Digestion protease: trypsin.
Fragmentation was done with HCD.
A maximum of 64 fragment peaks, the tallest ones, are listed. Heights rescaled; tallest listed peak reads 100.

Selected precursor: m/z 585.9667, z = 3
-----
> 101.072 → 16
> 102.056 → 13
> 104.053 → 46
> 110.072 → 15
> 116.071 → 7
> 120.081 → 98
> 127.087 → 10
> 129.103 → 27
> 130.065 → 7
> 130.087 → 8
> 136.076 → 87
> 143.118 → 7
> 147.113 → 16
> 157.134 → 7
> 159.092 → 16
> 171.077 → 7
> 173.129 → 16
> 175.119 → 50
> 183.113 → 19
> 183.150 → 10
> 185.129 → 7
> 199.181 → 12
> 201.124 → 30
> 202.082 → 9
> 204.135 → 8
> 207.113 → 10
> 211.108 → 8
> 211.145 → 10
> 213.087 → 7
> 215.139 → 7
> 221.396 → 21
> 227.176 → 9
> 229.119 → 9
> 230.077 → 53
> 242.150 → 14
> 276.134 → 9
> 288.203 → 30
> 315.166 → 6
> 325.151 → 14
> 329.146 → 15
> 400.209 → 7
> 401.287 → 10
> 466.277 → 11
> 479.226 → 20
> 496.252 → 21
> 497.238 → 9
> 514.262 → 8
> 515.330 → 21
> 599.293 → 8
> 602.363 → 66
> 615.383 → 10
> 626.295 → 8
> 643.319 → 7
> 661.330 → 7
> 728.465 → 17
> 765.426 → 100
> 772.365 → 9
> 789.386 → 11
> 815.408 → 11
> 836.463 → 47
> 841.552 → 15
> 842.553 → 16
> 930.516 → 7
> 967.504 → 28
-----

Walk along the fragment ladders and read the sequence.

The precursor has m/z 585.9667 and charge 3+, which gives a neutral mass of 1754.878 Da.

y ions read from the C-terminal end; the starting point is water plus a proton (19.018):
y1 175.119: +156.101 = R
y2 288.203: +113.084 = L/I
y3 401.287: +113.084 = L/I
y4 515.330: +114.043 = N
y5 602.363: +87.033 = S
y6 765.426: +163.063 = Y
y7 836.463: +71.037 = A
y8 967.504: +131.041 = M
Remainder from the last y ion to MH+: 788.38 = residues left unassigned

b series, N-terminal end first, starting from the mass of a proton (1.007):
b? 514.262: +513.255 = residues left unassigned
b? 661.330: +147.068 = F
b? 789.386: +128.056 = Q

Result: [513.255 Da]FQMAYSNLLR, incomplete where a mass is shown. Any L could be I.

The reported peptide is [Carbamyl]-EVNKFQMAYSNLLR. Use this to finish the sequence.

[Carbamyl]-EVNK weighs 513.255, for the gap of 513.255.
Its calculated mass is 1754.877 Da, and the precursor gives 1754.878.

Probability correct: 0.85
Could also be: EVNK[Carbamyl]FQMAYSNLLR (confidence 0.15)
Interpreted peaks, assuming the first:
- 101.07: imm Q
- 102.06: imm E
- 104.05: imm M
- 120.08: imm F
- 136.08: imm Y
- 175.12: y1
- 199.18: internal LL-CO
- 202.08: internal SN
- 227.18: internal LL
- 276.13: internal FQ
- 288.20: y2
- 315.17: internal SNL
- 401.29: y3
- 496.25: b4-H2O
- 497.24: b4-NH3
- 514.26: b4
- 515.33: y4
- 602.36: y5
- 643.32: b5-H2O
- 661.33: b5
- 765.43: y6
- 772.37: b6-NH3
- 789.39: b6
- 836.46: y7
- 967.50: y8